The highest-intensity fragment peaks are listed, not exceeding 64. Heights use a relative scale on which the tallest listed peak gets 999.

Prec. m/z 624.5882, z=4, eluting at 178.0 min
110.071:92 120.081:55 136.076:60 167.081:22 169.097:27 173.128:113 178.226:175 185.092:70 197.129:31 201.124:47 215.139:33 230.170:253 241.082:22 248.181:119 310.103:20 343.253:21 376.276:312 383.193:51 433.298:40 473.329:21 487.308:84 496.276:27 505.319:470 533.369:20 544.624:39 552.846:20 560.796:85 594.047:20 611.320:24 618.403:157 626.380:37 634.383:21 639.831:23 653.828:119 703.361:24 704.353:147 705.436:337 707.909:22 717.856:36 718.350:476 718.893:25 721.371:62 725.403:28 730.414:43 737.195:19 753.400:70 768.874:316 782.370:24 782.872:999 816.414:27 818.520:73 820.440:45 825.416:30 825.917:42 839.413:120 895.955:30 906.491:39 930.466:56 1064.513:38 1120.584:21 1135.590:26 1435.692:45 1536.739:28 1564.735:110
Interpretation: [TMT6plex]-EFRETVEEGEEIISLEK[TMT6plex] (99%)
PTMs: a TMT 6/10/11-plex tag on the N-terminus and a TMT 6/10/11-plex tag on K17
Elemental formula: C104[13C]8H181N23[15N]2O38
Precursor mass error: +1.1 ppm
Matched intensity: 66%
Bond coverage: 10 of 16
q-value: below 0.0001
Source protein: Nuclear autoantigenic sperm protein (Nasp, Q99MD9)
Precursor neutral mass: 2494.324 Da
Residues the ladder does not order: E1-V6, E8-G9
Ion assignments: F immonium = 120.081 | TV-CO internal = 173.128 | TV internal = 201.124 | tag ion = 230.170 | y1 = 376.276 | y2-H2O = 487.308 | b6^2 = 496.276 | y2 = 505.319 | b7^2 = 560.796 | y3 = 618.403 | a3 = 634.383 | b9^2 = 653.828 | y4 = 705.436 | b10^2 = 718.350 | b11^2 = 782.872 | y5 = 818.520 | b12^2 = 839.413 | b13^2 = 895.955 | b14-H2O^2 = 930.466 | b7 = 1120.584 | b10 = 1435.692 | a11 = 1536.739 | b11 = 1564.735

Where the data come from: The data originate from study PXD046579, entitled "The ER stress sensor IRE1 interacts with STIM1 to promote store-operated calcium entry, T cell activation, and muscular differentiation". The sample was prepared from Mus musculus. Conditions of this sample: strain: mouse embryonic fibroblasts; material: cells; medium: 25 mM glucose medium; extract: Fe-NTA phosphopeptide enrichment; mixed genotypes: IRE1 knockout and IRE1 knockout with IRE1-HA re-expression. enzyme=trypsin. Note that the data were acquired on Orbitrap Fusion Lumos with HCD fragmentation.